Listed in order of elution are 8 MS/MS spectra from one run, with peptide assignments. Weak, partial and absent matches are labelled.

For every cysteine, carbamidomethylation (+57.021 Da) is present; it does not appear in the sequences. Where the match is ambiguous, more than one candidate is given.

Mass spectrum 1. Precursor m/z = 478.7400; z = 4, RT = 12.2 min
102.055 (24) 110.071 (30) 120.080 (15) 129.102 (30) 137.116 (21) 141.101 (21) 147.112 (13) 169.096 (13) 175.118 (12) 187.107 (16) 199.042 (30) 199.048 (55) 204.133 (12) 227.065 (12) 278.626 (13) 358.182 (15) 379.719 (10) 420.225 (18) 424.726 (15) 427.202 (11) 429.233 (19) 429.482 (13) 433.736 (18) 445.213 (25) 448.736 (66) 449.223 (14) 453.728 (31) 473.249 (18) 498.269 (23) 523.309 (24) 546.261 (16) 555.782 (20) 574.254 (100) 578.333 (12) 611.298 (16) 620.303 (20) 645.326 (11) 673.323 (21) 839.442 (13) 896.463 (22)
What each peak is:
- y1, 147.112
- y7, 839.442
- y7++, 420.225
- y8, 896.463
- y8++, 448.736
- y9++, 498.269
- y10++, 555.782
- y11++, 620.303
- b3, 358.182
- b4, 445.213
- b5, 574.254
- b6, 673.323
- y1-H2O, 129.102
- y11-H2O++, 611.298
- b4-H2O, 427.202
- b5-H2O++, 278.626
- a5, 546.261
- a6, 645.326
- imm E, 102.055
- imm H, 110.071
ID: RSNSEVEDVGPTSHNRK
Probability correct: 90%

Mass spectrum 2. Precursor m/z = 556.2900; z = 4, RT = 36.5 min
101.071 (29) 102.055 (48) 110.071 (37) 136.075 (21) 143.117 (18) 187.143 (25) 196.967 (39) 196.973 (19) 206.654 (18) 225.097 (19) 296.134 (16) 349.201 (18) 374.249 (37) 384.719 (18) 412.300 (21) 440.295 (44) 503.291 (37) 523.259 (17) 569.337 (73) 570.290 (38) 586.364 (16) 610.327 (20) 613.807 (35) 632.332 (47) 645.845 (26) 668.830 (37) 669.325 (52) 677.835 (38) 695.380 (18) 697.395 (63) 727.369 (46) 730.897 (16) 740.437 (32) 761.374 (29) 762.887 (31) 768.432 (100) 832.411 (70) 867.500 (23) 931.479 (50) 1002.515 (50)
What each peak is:
- y3, 374.249
- y4, 503.291
- y5, 632.332
- y6, 761.374
- y7, 832.411
- y8, 931.479
- y9, 1002.515
- y10++, 570.290
- y11++, 613.807
- y12++, 677.835
- y13++, 727.369
- y14++, 762.887
- b4, 440.295
- b5, 569.337
- b6, 697.395
- b6++, 349.201
- b7, 768.432
- b7++, 384.719
- b8, 867.500
- b11++, 610.327
- b12++, 645.845
- b13++, 695.380
- b14++, 730.897
- y12-H2O++, 668.830
- y12-NH3++, 669.325
- a4, 412.300
- a7, 740.437
- internal SH, 225.097
- internal SHA, 296.134
- imm Q, 101.071
- imm E, 102.055
- imm H, 110.071
ID: LRGIEQAVQSHAVAEEEARK picked at isotope +1
Probability correct: 90%

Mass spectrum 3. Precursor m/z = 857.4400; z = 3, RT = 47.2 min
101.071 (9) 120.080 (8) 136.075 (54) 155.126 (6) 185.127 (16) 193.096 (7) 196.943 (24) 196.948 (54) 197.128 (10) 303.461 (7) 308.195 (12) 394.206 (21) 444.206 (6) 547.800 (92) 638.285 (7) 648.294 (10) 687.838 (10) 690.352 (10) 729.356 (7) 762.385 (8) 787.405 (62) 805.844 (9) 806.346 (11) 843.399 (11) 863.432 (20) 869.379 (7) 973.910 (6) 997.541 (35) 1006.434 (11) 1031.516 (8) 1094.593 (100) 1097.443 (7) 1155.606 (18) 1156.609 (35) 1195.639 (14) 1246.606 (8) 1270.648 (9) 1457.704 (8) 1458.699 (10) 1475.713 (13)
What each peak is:
- y6, 690.352
- y7, 787.405
- y7++, 394.206
- y9, 997.541
- y10, 1094.593
- y10++, 547.800
- y11, 1195.639
- b7, 762.385
- b8, 863.432
- b10, 1031.516
- b12, 1246.606
- b13++, 687.838
- b14, 1475.713
- b14-H2O, 1457.704
- b14-NH3, 1458.699
- b14-H2O++, 729.356
- internal PPL, 308.195
- imm Q, 101.071
- imm Y, 136.075
ID: PSQLQAHTPASQQTPPLPPYASPR picked at isotope +1
Probability correct: 90%

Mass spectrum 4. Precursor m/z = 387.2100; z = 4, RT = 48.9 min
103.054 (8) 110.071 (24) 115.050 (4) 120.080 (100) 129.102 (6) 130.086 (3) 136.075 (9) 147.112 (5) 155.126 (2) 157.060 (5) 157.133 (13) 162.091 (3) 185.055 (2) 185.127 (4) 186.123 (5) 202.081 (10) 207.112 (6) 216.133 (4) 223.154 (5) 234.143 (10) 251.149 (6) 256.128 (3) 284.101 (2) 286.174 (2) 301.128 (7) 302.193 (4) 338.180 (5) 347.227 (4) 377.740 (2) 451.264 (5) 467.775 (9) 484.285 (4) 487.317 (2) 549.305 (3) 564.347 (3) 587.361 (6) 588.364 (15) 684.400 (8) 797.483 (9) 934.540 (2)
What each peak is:
- y1, 147.112
- y2, 234.143
- y3, 347.227
- y4, 484.285
- y6, 684.400
- y7, 797.483
- y8, 934.540
- y8++, 467.775
- y9++, 549.305
- y1-H2O, 129.102
- y1-NH3, 130.086
- y2-H2O, 216.133
- a2, 207.112
- internal SN, 202.081
- internal HL-CO, 223.154
- internal HL, 251.149
- internal YH, 301.128
- internal HLS, 338.180
- internal HLSI, 451.264
- imm H, 110.071
- imm F, 120.080
- imm Y, 136.075
ID: FSNVYHLSIHISK picked at isotope +1
Probability correct: 90%

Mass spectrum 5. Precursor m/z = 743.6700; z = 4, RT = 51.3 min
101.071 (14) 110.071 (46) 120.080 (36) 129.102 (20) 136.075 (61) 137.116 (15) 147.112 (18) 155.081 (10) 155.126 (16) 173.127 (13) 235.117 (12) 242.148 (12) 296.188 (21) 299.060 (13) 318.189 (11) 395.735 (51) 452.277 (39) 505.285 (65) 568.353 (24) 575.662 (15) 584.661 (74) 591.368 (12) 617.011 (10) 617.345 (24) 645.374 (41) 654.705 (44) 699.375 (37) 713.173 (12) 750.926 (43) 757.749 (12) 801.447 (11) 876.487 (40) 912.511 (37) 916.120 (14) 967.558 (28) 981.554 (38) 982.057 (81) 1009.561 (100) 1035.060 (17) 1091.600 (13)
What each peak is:
- y1, 147.112
- y8, 912.511
- y9, 1009.561
- y9++, 505.285
- b5, 591.368
- b5++, 296.188
- b7++, 395.735
- b8++, 452.277
- b15++, 876.487
- b15+++, 584.661
- b16+++, 617.011
- b17++, 981.554
- b17+++, 654.705
- b20+++, 757.749
- y1-H2O, 129.102
- b6-NH3, 645.374
- internal QL, 242.148
- imm Q, 101.071
- imm H, 110.071
- b16+++ 13C, 617.345
- b17++ 13C, 982.057
ID: RIIAHAQLLEQHRGQPLPPDLLQQAK picked at isotope +1
Probability correct: 85%

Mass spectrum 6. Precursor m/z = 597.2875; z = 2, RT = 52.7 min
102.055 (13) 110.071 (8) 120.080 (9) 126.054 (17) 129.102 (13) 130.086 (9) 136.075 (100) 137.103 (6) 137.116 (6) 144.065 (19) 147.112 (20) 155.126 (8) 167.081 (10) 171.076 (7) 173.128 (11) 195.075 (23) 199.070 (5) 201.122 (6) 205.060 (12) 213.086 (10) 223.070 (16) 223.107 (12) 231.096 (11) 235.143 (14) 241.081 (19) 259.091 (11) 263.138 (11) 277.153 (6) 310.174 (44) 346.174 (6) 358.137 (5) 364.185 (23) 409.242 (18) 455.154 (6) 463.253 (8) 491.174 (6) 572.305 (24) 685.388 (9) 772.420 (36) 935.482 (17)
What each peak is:
- y1, 147.112
- y2, 310.174
- y3, 409.242
- y4, 572.305
- y5, 685.388
- y6, 772.420
- y7, 935.482
- b2, 259.091
- y1-H2O, 129.102
- y1-NH3, 130.086
- b2-H2O, 241.081
- b4-H2O, 491.174
- a1, 144.065
- a2, 231.096
- internal SI-CO, 173.128
- internal SI, 201.122
- internal YV-CO, 235.143
- internal YV, 263.138
- internal IY, 277.153
- internal YSI-H2O, 346.174
- internal YSI, 364.185
- internal SIYV, 463.253
- imm E, 102.055
- imm Y, 136.075
ID: (ac)-ESYSIYVYK
Probability correct: 99%

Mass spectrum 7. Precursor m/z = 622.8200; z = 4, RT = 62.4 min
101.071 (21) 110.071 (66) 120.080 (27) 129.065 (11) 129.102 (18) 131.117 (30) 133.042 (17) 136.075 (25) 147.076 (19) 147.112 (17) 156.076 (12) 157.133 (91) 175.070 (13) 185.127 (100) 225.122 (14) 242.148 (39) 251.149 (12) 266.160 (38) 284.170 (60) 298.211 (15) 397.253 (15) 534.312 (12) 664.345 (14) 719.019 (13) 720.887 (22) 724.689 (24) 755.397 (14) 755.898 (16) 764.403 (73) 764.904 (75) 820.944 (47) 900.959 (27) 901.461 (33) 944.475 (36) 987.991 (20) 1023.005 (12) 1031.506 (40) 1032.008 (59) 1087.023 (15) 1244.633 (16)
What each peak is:
- y1, 147.112
- y2, 284.170
- y3, 397.253
- y4, 534.312
- y10++, 664.345
- y11++, 720.887
- y12++, 764.403
- y13++, 820.944
- y14++, 900.959
- y15++, 944.475
- y16++, 987.991
- y17++, 1031.506
- b2, 185.127
- b3, 298.211
- y1-H2O, 129.102
- y2-H2O, 266.160
- y12-H2O++, 755.397
- y18-H2O++, 1087.023
- a2, 157.133
- precursor++, 1244.633
- internal SS-CO, 147.076
- internal SS, 175.070
- internal HI, 251.149
- imm H, 110.071
- imm F, 120.080
- imm C(cam), 133.042
- y12-H2O++ 13C, 755.898
- y12++ 13C, 764.904
- y14++ 13C, 901.461
- y17++ 13C, 1032.008
ID: LALQ(deam)SSSCLSLFRDEVFHIHK
Probability correct: 75%
Other candidates: LALQSSSCLSLFRDEVFHIHK picked at isotope +1 - 25%
The 1 Da shift has two readings: isotope or deamidation.

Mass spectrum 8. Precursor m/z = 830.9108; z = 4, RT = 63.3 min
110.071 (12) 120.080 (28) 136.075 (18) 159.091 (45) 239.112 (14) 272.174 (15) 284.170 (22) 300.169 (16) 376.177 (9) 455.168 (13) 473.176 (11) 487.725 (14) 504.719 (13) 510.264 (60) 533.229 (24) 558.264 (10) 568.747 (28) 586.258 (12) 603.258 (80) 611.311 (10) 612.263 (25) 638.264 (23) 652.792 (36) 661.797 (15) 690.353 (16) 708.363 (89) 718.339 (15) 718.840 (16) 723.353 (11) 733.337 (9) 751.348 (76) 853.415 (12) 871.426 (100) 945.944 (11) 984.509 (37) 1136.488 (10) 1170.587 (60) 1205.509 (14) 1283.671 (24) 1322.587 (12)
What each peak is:
- y2, 284.170
- y4, 510.264
- y5, 611.311
- y6, 708.363
- y7, 871.426
- y8, 984.509
- y9, 1170.587
- y10, 1283.671
- b2, 239.112
- b5, 638.264
- b6, 751.348
- b6++, 376.177
- b8++, 504.719
- b9++, 533.229
- b10, 1136.488
- b10++, 568.747
- b11++, 612.263
- b12, 1322.587
- b12++, 661.797
- b13++, 718.339
- b18++, 945.944
- y6-H2O, 690.353
- y7-H2O, 853.415
- b6-H2O, 733.337
- b11-H2O, 1205.509
- b11-H2O++, 603.258
- b12-H2O++, 652.792
- a6, 723.353
- internal IW-CO, 272.174
- internal IW, 300.169
- internal PCGAS, 473.176
- imm H, 110.071
- imm F, 120.080
- imm Y, 136.075
- imm W, 159.091
- b13++ 13C, 718.840
ID: THFHDLPCGASVILGNNGFIWIYPTPEHK
Probability correct: 99%

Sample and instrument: The sample derives from Homo sapiens. Experimental condition: strain: HEK293; material: cells; method: SILAC labelling; fraction: 08. Digestion enzyme: trypsin. Fragmentation was carried out by HCD.